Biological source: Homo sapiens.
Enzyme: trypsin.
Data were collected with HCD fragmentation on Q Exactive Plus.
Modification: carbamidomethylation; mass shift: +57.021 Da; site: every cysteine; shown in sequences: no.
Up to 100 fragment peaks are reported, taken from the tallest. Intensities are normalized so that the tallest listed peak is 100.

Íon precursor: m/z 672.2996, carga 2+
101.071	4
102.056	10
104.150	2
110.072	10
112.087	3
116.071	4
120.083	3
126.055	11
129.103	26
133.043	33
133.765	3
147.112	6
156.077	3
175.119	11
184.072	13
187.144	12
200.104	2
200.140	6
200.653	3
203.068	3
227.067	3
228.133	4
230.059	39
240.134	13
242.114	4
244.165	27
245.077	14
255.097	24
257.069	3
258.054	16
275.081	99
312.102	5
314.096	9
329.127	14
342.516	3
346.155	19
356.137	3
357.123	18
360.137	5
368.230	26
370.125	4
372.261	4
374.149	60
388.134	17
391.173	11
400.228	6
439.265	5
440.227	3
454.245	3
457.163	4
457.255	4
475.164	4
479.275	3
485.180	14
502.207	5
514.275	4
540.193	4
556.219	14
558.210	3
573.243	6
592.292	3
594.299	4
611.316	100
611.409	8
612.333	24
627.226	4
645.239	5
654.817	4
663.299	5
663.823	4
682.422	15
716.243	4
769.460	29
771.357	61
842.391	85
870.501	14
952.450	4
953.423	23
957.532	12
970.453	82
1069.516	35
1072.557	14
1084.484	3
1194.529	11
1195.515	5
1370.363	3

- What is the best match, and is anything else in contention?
  CNVQACPGGPQR
Probability: 99%

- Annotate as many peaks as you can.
  611.316 -> y6, 275.081 -> b2, 842.391 -> y8, 970.453 -> y9, 771.357 -> y7, 374.149 -> b3, 1069.516 -> y10, 133.043 -> a1, 953.423 -> y9-NH3, 346.155 -> a3, 357.123 -> b3-NH3, 258.054 -> b2-NH3, 329.127 -> internal ACP, 485.180 -> b4-NH3, 556.219 -> b5-NH3, 175.119 -> y1, 200.140 -> internal VQ-CO, 573.243 -> b5, 400.228 -> y3, 502.207 -> b4, 360.137 -> internal QAC, 663.299 -> p-H2O^2, 716.243 -> b6-NH3, 101.071 -> imm(Q), 228.133 -> internal VQ, 594.299 -> y6-NH3, 457.255 -> y4, 514.275 -> y5, 592.292 -> y11^2, 356.137 -> b3-H2O, 440.227 -> y4-NH3, 112.087 -> imm(R-NH3), 257.069 -> b2-H2O, 200.104 -> internal QA

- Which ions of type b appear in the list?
  b2, b3, b4 and b5.

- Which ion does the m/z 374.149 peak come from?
  The peak at m/z 374.149 comes from b3, that is, the first 3 residues (CNV), charge 1+.